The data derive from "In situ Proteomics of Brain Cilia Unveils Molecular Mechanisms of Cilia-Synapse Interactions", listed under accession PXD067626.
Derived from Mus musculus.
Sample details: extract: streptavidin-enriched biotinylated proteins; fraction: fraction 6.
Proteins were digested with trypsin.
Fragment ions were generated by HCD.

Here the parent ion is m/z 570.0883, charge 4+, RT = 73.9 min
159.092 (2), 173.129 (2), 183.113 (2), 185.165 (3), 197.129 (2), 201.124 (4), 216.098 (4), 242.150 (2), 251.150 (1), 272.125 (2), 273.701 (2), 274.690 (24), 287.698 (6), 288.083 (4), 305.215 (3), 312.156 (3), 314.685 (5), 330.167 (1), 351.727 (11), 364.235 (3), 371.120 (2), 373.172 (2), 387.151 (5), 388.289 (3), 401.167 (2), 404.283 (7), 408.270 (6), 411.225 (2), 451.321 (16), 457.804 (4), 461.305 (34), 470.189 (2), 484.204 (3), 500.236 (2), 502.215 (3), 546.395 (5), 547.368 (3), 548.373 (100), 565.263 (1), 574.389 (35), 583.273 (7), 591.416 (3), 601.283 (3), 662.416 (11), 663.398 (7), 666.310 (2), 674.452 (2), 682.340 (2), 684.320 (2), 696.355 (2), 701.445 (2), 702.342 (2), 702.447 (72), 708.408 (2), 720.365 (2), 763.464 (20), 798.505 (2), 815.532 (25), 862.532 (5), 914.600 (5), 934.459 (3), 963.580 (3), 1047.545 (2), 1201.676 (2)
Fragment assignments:
- 451.321: y1 +K[TMTpro]
- 548.373: y2 +P
- 274.690: y2++
- 662.416: y3 +N
- 763.464: y4 +T
- 862.532: y5 +V
- 963.580: y6 +T
- 404.283: b1 +[TMTpro]-V
- 461.305: b2 +G
- 574.389: b3 +I
- 702.447: b4 +Q
- 815.532: b5 +I
- 914.600: b6 +V
- 1201.676: b9 +GDD
- 798.505: b5-NH3
- 546.395: a3
- 674.452: a4
- 173.129: internal TV-CO
- 183.113: internal TV-H2O
- 201.124: internal TV
- 216.098: internal TN
- 242.150: internal IQ
- 272.125: internal VGD
- 288.083: internal GDD
- 312.156: internal DLT-H2O
- 330.167: internal DLT
- 387.151: internal VGDD
- 401.167: internal GDDL
- 305.215: whole tag
What it could be: {"[TMTpro]-VGIQIVGDDLTVTNPK[TMTpro]": "99%"}
PTMs: a TMTpro tag on the N-terminus and a TMTpro tag on K16
Calculated mass: 2276.3237 Da
Precursor mass error: +0.2 ppm
Matched intensity: 79%
Cleavages seen: 13 of 15
Observed mass: 2276.324 Da